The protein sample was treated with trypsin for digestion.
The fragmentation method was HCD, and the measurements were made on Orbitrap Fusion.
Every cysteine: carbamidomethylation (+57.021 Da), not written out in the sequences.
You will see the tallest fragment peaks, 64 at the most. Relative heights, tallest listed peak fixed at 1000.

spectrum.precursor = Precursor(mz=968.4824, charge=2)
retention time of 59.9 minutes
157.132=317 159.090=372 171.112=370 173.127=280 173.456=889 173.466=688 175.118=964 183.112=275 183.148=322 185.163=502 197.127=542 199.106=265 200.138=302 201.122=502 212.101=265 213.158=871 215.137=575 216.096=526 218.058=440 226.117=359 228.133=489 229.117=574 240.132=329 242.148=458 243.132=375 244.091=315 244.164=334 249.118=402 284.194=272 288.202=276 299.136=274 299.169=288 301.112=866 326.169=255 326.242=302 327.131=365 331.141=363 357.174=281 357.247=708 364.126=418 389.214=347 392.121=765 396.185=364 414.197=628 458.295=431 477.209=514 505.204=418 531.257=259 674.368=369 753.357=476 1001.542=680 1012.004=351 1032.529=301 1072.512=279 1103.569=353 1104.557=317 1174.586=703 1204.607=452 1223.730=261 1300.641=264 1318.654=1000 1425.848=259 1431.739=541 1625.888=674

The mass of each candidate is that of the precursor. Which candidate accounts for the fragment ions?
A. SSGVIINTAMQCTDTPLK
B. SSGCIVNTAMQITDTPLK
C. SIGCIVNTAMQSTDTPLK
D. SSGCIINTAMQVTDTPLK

The answer is D.

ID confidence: firm
Annotation:
ion	m/z
y(3)	357.247
y(4)	458.295
y(6)	674.368
y(9)	1032.529
y(10)	1103.569
y(11)	1204.607
y(12)	1318.654
y(13)	1431.739
b(4)	392.121
b(5)	505.204
y(12)-H2O	1300.641
a(4)	364.126
a(5)	477.209